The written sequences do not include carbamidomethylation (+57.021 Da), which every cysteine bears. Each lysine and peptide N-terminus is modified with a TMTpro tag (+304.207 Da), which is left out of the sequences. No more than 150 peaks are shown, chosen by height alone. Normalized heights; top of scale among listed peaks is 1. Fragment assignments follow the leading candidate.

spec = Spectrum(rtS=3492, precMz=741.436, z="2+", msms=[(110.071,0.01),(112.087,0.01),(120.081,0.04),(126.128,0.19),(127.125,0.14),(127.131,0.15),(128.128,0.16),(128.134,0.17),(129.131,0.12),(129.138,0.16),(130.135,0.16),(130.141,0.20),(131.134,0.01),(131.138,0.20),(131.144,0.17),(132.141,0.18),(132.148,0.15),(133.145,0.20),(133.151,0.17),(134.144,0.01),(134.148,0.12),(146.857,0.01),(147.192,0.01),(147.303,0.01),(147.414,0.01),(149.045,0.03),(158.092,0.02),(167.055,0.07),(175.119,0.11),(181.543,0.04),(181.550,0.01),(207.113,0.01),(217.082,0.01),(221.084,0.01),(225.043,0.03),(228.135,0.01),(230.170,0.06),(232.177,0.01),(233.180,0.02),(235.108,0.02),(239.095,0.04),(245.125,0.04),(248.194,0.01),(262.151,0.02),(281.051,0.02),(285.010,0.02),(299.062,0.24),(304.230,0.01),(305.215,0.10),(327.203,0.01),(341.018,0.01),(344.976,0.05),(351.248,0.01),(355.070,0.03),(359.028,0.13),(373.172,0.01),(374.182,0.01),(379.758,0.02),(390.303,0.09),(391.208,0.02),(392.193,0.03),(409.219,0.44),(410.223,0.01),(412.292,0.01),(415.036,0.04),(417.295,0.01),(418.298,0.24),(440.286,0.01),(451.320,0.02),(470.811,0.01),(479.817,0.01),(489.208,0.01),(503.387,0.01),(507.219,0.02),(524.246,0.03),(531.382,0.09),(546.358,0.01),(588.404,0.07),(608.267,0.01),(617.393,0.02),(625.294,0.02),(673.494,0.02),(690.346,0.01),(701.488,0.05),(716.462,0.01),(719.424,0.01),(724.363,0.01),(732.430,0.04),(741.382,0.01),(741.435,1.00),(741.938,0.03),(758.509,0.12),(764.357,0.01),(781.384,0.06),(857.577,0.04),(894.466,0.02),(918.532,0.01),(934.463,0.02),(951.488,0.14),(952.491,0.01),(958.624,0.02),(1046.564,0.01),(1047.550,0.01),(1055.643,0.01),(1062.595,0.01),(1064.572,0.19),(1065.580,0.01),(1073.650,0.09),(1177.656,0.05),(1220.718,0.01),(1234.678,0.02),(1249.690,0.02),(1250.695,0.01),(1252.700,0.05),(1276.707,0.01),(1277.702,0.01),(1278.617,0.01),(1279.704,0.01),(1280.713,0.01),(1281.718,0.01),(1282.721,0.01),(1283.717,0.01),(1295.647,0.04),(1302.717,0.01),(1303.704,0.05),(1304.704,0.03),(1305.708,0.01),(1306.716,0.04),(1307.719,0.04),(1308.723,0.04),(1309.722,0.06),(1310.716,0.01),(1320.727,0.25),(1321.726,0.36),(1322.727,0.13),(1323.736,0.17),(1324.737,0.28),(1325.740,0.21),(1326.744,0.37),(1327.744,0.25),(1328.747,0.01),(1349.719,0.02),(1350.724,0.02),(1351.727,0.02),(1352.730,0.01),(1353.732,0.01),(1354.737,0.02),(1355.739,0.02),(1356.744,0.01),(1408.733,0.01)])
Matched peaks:
  175.119 y1 +R
  262.151 y2 +S
  409.219 y3 +F
  524.246 y4 +D
  625.294 y5 +T
  724.363 y6 +V
  781.384 y7 +G
  894.466 y8 +L
  951.488 y9 +G
  1064.572 y10 +L
  418.298 b1 +L
  531.382 b2 +L
  588.404 b3 +G
  701.488 b4 +L
  758.509 b5 +G
  857.577 b6 +V
  958.624 b7 +T
  1073.650 b8 +D
  1220.718 b9 +F
  158.092 y1-17
  245.125 y2-17
  391.208 y3-18
  392.193 y3-17
  507.219 y4-17
  608.267 y5-17
  764.357 y7-17
  934.463 y9-17
  1046.564 y10-18
  1047.550 y10-17
  1055.643 b8-18
  390.303 a1
  503.387 a2
  673.494 a4
  732.430 precursor-18^2
  741.435 precursor^2
  207.113 int. FS-28
  217.082 int. TD
  228.135 int. GLG
  235.108 int. FS
  327.203 int. GLGV
  373.172 int. GVTD
  112.087 Imm-R-17
  120.081 Imm-F
  305.215 intact tag
  126.128 tag reporter
  127.125 tag reporter
  127.131 tag reporter
  128.128 tag reporter
  128.134 tag reporter
  129.131 tag reporter
  129.138 tag reporter
  130.135 tag reporter
  130.141 tag reporter
  131.134 tag reporter
  131.138 tag reporter
  131.144 tag reporter
  132.141 tag reporter
  132.148 tag reporter
  133.145 tag reporter
  133.151 tag reporter
  134.144 tag reporter
  134.148 tag reporter
  410.223 y3 isotope
  741.938 precursor^2 isotope
  952.491 y9 isotope
  1065.580 y10 isotope
Peptide call: LLGLGVTDFSR
How sure: 99%
PTMs: only the fixed ones | Chemical formula: C61[13C]7H113N15[15N]2O19 | Theoretical neutral mass: 1480.8574 Da | Matched intensity: 61% | Bond coverage: 10 of 10 | Protein match: Myosin-14 (Myh14, Q6URW6) | Observed mass: 1480.857 Da

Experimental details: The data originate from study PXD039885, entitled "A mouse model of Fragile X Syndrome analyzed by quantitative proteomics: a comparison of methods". Source organism: Mus musculus. Sample details: material: cerebellum; tmt mix: wild type and Fmr1 knockout. The protease used was trypsin. Recorded with HCD fragmentation (instrument: Orbitrap Eclipse).